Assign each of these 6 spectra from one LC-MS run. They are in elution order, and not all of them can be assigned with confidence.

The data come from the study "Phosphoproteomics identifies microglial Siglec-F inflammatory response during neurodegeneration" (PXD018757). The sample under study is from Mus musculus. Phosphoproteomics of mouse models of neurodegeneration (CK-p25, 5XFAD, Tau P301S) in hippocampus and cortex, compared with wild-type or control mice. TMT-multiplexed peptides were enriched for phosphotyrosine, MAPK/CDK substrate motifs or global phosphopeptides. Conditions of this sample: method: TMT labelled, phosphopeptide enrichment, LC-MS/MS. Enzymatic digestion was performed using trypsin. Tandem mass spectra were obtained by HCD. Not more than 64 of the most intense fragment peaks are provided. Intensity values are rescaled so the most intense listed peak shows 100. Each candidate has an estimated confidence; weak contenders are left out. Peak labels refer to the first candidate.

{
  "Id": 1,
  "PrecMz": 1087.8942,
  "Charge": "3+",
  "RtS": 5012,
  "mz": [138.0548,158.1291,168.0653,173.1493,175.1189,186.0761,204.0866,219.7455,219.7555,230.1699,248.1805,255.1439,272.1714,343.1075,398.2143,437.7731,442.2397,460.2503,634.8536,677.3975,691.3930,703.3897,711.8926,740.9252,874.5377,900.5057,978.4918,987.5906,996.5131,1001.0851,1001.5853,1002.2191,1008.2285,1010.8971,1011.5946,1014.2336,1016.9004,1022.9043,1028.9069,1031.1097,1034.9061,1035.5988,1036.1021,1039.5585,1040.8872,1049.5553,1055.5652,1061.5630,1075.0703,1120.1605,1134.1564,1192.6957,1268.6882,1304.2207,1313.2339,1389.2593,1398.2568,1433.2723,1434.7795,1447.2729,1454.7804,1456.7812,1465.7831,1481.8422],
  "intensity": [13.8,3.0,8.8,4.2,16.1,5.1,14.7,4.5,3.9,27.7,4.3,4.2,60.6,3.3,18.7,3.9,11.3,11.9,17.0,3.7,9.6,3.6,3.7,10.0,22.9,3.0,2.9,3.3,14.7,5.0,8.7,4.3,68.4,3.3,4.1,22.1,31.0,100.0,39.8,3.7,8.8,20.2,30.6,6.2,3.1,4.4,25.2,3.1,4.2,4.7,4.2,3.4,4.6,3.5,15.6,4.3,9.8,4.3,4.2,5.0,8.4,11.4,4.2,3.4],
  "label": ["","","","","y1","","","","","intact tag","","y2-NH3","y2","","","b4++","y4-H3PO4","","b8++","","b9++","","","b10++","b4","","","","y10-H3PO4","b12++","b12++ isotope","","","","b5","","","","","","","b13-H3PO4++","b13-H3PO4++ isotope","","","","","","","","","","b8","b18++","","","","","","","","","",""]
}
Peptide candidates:
1. (+229.16)-AK(+229.16)TDHGAEIVYK(+229.16)S(+79.97)PVVSGDTS(+79.97)PR	uncertain
2. (+229.16)-AK(+229.16)TDHGAEIVYK(+229.16)S(+79.97)PVVS(+79.97)GDTSPR	uncertain

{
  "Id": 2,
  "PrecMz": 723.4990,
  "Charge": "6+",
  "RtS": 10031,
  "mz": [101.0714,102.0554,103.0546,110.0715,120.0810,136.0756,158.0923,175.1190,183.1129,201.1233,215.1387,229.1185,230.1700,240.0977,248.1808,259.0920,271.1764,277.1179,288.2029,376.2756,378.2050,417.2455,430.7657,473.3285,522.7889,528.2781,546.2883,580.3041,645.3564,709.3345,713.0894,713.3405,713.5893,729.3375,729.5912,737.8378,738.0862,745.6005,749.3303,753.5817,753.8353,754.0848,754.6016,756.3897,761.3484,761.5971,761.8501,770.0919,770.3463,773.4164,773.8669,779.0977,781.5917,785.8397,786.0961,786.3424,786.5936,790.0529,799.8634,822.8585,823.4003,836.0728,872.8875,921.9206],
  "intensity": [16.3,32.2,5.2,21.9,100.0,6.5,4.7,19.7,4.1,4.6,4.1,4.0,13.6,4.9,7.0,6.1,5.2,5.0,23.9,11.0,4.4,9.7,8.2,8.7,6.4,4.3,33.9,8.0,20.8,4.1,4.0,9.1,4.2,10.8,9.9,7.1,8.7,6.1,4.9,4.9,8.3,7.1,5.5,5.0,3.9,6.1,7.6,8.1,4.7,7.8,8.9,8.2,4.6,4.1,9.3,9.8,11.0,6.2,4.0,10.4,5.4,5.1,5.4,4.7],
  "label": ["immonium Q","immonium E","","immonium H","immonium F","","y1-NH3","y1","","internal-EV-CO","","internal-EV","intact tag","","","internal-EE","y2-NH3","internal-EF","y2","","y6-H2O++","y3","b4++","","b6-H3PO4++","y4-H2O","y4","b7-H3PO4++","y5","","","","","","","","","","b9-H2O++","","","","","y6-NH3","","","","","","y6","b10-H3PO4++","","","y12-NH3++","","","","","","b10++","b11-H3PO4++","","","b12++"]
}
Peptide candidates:
1. (+229.16)-SAK(+229.16)DS(+79.97)DDEEEVVHVDRDHFM(+15.99)DEFFEQVEEIR	favoured
2. (+229.16)-S(+79.97)AK(+229.16)DSDDEEEVVHVDRDHFM(+15.99)DEFFEQVEEIR	outside chance

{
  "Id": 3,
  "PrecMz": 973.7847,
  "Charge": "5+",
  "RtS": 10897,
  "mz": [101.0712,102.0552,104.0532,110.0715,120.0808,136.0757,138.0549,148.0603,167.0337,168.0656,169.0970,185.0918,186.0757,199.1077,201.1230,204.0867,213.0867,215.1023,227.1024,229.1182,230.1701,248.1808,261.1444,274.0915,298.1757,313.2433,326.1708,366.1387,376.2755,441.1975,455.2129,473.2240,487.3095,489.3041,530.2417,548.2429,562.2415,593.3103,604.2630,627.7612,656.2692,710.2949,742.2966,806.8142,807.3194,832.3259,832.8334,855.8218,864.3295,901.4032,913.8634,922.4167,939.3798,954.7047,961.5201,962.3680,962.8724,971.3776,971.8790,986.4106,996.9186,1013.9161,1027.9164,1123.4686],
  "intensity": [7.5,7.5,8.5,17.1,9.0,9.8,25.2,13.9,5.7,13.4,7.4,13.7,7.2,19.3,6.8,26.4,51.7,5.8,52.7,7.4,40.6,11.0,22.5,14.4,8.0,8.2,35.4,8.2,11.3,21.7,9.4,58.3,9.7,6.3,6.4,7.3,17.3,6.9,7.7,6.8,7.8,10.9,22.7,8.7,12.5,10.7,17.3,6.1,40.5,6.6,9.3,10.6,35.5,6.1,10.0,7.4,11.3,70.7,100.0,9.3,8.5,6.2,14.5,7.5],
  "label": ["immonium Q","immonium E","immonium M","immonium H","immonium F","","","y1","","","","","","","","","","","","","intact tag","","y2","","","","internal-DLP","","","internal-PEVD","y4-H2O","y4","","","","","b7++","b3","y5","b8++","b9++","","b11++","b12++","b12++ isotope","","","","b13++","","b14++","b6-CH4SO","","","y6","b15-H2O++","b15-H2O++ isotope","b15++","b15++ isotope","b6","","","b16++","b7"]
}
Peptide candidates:
1. (+229.16)-FSEM(+15.99)MDHMGGDEDVDLPEVDGADDDS(+79.97)QDS(+79.97)DDEK(+229.16)MPDLE	uncertain
2. (+229.16)-FSEMM(+15.99)DHMGGDEDVDLPEVDGADDDS(+79.97)QDS(+79.97)DDEK(+229.16)MPDLE	outside chance

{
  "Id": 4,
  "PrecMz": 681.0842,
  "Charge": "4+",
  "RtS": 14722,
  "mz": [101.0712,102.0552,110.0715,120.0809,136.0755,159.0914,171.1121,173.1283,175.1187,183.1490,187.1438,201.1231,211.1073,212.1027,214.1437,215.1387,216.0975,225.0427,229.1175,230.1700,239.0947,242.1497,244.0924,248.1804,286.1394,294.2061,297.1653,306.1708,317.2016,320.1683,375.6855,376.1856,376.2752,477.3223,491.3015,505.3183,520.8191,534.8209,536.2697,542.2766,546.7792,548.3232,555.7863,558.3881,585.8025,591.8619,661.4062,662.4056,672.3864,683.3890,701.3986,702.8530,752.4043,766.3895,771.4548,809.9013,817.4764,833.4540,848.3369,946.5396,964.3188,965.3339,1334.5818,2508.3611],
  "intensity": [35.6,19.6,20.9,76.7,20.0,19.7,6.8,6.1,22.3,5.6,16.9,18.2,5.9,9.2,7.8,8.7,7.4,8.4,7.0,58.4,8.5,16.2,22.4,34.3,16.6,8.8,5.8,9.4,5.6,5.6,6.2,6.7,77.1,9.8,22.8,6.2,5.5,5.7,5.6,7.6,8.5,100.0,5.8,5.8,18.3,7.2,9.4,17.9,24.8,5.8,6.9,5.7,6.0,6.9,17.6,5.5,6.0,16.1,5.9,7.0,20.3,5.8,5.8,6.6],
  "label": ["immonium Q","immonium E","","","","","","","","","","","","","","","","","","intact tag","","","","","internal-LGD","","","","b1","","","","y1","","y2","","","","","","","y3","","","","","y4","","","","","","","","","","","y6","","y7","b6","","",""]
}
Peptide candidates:
1. (+229.16)-SSS(+79.97)S(+79.97)PELQTLQDILGDLGDK(+229.16)	uncertain
2. (+229.16)-SS(+79.97)SS(+79.97)PELQTLQDILGDLGDK(+229.16)	outside chance
3. (+229.16)-SS(+79.97)S(+79.97)SPELQTLQDILGDLGDK(+229.16)	outside chance

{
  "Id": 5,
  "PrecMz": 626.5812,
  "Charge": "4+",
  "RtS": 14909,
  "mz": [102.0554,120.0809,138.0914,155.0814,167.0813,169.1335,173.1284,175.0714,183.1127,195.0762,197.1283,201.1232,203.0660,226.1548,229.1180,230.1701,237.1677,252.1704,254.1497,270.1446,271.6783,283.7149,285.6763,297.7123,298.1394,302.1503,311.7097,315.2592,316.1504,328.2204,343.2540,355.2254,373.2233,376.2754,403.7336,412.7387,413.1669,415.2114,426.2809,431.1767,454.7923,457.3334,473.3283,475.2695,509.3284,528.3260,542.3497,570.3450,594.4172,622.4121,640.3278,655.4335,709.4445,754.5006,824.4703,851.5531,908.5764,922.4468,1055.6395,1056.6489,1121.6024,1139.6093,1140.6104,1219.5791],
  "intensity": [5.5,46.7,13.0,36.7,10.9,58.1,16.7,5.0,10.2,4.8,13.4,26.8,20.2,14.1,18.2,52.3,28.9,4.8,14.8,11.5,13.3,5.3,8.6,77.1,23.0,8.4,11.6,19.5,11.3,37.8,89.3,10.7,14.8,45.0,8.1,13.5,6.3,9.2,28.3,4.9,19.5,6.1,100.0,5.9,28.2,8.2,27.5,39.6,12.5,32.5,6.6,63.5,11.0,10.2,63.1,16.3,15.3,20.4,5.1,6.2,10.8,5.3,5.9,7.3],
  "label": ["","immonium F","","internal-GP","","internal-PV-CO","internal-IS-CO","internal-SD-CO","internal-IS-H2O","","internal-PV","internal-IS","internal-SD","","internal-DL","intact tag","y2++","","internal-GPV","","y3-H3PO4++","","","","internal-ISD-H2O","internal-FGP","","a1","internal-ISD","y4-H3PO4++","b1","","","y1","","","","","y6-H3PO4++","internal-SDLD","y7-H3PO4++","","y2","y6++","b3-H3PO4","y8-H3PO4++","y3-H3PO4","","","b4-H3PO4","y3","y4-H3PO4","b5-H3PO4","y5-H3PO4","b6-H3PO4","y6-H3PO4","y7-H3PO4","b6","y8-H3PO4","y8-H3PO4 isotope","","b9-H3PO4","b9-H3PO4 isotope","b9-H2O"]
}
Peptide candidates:
1. (+229.16)-LPS(+79.97)ISDLDSIFGPVLS(+79.97)PK(+229.16)	secure
Precursor mass error: +5.1 ppm; Bond coverage: 6 of 17

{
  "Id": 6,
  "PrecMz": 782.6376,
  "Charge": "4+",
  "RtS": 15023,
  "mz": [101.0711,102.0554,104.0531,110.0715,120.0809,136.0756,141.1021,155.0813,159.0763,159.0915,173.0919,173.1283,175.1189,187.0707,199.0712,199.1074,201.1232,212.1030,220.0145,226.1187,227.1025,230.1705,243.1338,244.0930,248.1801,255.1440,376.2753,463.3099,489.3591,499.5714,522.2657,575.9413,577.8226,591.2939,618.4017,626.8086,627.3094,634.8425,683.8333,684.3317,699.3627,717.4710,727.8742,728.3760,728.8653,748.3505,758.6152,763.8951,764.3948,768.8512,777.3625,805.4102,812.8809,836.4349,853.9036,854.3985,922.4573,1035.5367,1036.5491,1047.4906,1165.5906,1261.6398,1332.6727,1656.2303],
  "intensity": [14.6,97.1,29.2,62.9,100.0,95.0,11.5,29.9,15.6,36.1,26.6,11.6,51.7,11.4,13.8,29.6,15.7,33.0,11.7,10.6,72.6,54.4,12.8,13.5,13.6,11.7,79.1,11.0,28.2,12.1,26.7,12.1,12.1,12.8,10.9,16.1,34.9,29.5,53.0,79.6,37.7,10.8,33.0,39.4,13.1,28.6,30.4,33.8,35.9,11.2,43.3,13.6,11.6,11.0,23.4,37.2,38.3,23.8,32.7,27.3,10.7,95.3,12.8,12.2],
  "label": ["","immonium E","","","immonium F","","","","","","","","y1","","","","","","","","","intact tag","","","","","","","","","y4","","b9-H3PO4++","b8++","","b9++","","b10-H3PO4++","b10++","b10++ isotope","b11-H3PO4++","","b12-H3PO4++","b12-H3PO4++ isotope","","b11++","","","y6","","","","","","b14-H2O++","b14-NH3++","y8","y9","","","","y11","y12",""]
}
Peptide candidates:
1. (+229.16)-RLSLES(+79.97)EGANEGATAAPELSALEEAFR	uncertain
2. (+229.16)-RLS(+79.97)LESEGANEGATAAPELSALEEAFR	outside chance